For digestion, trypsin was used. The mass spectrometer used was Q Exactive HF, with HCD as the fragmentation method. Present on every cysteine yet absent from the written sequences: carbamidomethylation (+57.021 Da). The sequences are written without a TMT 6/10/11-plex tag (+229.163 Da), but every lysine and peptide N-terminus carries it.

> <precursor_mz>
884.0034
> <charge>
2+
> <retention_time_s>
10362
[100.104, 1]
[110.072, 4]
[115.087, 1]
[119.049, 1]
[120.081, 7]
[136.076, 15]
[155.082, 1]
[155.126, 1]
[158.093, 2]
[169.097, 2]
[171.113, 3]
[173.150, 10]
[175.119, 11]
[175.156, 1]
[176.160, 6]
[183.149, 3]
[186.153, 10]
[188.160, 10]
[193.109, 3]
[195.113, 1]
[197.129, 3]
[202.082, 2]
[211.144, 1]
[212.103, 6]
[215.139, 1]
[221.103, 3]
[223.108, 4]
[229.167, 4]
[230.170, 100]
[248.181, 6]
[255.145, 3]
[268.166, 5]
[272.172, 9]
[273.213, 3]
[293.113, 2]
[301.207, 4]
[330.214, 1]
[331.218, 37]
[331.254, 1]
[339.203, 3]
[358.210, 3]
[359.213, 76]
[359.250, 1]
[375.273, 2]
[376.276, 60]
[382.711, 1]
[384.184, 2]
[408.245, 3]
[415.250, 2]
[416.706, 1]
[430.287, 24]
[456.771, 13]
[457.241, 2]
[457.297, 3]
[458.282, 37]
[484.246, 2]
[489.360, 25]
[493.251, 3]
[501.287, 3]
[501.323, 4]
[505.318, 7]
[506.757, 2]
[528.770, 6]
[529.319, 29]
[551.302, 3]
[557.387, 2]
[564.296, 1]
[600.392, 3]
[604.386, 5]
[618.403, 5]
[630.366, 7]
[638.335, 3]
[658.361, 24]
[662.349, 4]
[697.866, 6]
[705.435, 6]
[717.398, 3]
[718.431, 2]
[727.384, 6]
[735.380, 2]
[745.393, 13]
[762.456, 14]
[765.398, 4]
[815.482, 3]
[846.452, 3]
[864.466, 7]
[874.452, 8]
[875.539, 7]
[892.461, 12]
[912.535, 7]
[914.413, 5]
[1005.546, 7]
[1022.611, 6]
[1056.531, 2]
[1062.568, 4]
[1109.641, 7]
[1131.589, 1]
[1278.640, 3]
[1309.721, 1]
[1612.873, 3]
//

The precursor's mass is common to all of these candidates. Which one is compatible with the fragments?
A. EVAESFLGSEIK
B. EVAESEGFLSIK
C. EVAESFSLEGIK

Answer A: EVAESFLGSEIK.

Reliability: 99%
Ions assigned:
120.081  immonium F
171.113  int VA
230.170  cleaved tag
331.218  a1
359.213  b1
359.250  y1-NH3
376.276  y1
430.287  a2
458.282  b2
489.360  y2
501.323  a3
529.319  b3
600.392  y3-H2O
618.403  y3
630.366  a4
658.361  b4
705.435  y4
717.398  a5
727.384  b5-H2O
745.393  b5
762.456  y5
864.466  a6
874.452  b6-H2O
875.539  y6
892.461  b6
1005.546  b7
1022.611  y7
1062.568  b8
1109.641  y8
1131.589  b9-H2O
1278.640  b10
1309.721  y10